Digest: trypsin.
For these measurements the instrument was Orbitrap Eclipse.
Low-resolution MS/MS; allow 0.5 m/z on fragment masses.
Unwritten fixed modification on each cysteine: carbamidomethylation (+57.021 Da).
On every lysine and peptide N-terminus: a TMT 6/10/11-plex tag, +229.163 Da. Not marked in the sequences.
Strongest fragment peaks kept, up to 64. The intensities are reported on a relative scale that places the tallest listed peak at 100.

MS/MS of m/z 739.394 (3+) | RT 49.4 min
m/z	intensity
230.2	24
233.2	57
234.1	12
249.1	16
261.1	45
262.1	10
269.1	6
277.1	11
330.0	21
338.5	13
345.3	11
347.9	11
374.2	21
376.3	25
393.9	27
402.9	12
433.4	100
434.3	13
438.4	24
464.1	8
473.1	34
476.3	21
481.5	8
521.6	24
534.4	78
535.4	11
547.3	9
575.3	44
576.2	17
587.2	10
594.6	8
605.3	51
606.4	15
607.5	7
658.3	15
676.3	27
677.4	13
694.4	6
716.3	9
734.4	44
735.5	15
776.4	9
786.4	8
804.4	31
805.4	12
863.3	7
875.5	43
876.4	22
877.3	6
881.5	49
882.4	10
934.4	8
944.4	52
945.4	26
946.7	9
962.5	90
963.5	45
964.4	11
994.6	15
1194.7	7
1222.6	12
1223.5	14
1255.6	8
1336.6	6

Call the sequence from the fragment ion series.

With m/z 739.394 and charge 3+, the precursor has a neutral mass of 2215.160 Da.

y series | from C-terminus | start H2O + H+ (19.018):
y1 376.3: +357.3 = K(+229.16)
y2 433.4: +57.1 = G
y3 534.4: +101.0 = T
y4 605.3: +70.9 = A
y5 734.4: +129.1 = E
y6 881.5: +147.1 = F
y7 994.6: +113.1 = L/I
Between the last y ion and the whole peptide (MH+): 1221.6 = unidentified residues

b series from the N-terminal end, starting value H+ (1.007):
b1 345.3: +344.3 = D with the terminal +229.16
b2 476.3: +131.0 = M
b3 575.3: +99.0 = V
b4 676.3: +101.0 = T
b5 804.4: +128.1 = Q
b6 875.5: +71.1 = A
b7 962.5: +87.0 = S
b9 1222.6: +260.1 = a gap that may be E + M, or F + L/I, or L/I + M(+15.99), or P + Y (this step gives no order)

Result: DMVTQAS<gap 260.1>LFEATGK, incomplete where a mass is shown. I and L are not distinguished.

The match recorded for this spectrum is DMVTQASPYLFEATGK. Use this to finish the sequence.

PY weighs 260.116, for the gap of 260.1.
Its calculated mass is 2215.160 Da, and the precursor gives 2215.160.

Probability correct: 99%
Peak identities:
  345.3 b1
  376.3 y1
  402.9 b5^2
  433.4 y2
  434.3 y2 13C
  438.4 b6^2
  476.3 b2
  534.4 y3
  535.4 y3 13C
  547.3 a3
  575.3 b3
  576.2 b3 13C
  605.3 y4
  606.4 y4 13C
  658.3 b4-18
  676.3 b4
  677.4 b4 13C
  734.4 y5
  735.5 y5 13C
  776.4 a5
  786.4 b5-18
  804.4 b5
  805.4 b5 13C
  875.5 b6
  876.4 b6 13C
  881.5 y6
  882.4 y6 13C
  944.4 b7-18
  945.4 b7-18 13C
  962.5 b7
  963.5 b7 13C
  994.6 y7
  1194.7 a9
  1222.6 b9